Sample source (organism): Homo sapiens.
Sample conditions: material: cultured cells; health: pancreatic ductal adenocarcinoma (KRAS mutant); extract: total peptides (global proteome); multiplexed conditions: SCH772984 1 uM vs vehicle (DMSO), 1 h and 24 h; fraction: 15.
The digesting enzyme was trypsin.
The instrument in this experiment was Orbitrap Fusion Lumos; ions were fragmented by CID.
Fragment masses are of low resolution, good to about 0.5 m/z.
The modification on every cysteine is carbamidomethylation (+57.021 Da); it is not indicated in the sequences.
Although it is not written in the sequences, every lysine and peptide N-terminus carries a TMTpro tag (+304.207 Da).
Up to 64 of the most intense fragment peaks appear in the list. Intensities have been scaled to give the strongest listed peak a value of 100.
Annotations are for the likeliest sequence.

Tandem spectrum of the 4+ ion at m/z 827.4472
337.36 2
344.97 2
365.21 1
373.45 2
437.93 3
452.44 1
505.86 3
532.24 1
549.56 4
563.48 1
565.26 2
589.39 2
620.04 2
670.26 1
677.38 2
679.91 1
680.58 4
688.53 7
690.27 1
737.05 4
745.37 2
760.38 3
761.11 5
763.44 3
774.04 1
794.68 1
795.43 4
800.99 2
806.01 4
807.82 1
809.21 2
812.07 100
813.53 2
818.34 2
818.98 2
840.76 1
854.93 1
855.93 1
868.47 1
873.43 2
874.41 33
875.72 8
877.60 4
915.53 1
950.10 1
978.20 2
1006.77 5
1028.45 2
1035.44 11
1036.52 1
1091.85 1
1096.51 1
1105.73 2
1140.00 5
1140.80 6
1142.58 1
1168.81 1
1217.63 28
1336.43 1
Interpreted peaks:
549.56	y10^2
877.60	y17^2
978.20	y20^2
1006.77	y21^2
1035.44	y22^2
1140.00	y24^2
1217.63	y26^2
812.07	y26^3
589.39	b4
688.53	b5
874.41	b7
1028.45	b9
1105.73	b23^2
Plausible peptides:
  GGLGVGEPGPLGGGGSGGPQM[+15.9949]GLPPPPPALRPR	very likely, 90%
Modified residues: oxidation on M21
Bond coverage: 9 of 32
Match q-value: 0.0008
Protein match: PDZ domain-containing protein GIPC1 (GIPC1, O14908)
Position in protein: 25-57
Protein's organism: Homo sapiens
Order not fixed by the main ion series: G1-G4, G6-E7, P8-G9, P10-L11, G14-S16, G17-L23, P24-R33